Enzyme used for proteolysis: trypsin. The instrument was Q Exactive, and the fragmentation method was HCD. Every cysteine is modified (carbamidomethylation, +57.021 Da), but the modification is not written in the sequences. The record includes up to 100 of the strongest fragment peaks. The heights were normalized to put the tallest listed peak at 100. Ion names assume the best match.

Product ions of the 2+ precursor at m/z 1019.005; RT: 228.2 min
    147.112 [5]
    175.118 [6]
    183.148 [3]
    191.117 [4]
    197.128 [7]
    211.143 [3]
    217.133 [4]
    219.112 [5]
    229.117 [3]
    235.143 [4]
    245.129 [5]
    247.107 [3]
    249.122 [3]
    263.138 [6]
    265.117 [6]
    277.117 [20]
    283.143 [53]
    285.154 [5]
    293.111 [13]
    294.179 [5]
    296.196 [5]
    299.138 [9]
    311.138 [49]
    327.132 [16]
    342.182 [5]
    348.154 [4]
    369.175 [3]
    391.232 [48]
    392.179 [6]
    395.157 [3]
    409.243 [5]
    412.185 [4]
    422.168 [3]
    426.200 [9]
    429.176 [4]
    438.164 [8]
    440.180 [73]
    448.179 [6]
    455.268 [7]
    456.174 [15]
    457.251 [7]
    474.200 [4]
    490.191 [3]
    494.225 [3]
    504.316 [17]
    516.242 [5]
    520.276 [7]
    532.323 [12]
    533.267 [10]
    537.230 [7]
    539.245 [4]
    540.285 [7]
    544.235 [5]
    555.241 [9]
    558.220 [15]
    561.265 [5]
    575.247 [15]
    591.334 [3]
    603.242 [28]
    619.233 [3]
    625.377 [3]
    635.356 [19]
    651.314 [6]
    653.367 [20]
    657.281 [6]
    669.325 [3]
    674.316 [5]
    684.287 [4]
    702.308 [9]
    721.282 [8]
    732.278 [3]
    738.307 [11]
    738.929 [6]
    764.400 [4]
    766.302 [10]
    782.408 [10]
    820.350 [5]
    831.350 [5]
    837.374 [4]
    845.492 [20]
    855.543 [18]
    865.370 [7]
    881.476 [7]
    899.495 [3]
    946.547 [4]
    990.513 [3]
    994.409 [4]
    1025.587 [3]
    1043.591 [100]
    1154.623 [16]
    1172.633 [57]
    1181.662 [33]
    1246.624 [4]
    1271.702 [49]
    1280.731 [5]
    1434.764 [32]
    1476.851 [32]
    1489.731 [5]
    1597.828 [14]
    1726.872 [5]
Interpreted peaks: 147.11 y1, 294.18 y2, 391.23 y3, 504.32 y4, 635.36 y5, 845.49 y7, 946.55 y8, 1043.59 y9, 1172.63 y10, 1271.70 y11, 1434.76 y12, 1597.83 y13, 1726.87 y14, 311.14 b2, 440.18 b3, 603.24 b4, 766.30 b5, 865.37 b6, 994.41 b7, 1025.59 y9-18, 1154.62 y10-18, 422.17 b3-18, 283.14 a2, 412.19 a3, 575.25 a4, 738.31 a5, 837.37 a6, 183.15 internal-PI-28, 211.14 internal-PI, 229.12 internal-VE, 235.14 internal-YV-28, 245.13 internal-IM, 249.12 internal-FE-28, 263.14 internal-YV, 265.12 internal-EY-28, 277.12 internal-FE, 293.11 internal-EY, 299.14 internal-YY-28, 327.13 internal-YY, 342.18 internal-PIM, 392.18 internal-YVE, 409.24 internal-PTPI, 426.20 internal-YYV, 438.16 internal-EYY-18, 455.27 internal-PIML, 456.17 internal-EYY, 540.29 internal-PTPIM, 555.24 internal-EYYV, 653.37 internal-PTPIML
Plausible peptides:
- YFEYYVEPTPIMLPFK (prob. 99%)
Modified residues: none
Molecular formula: C102H141N17O25S
Explained intensity: 71%
Backbone bonds with an ion: 13 of 15
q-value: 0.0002
Neutral mass: 2035.995 Da
Residues the ladder does not order: Y1-F2, P10-I11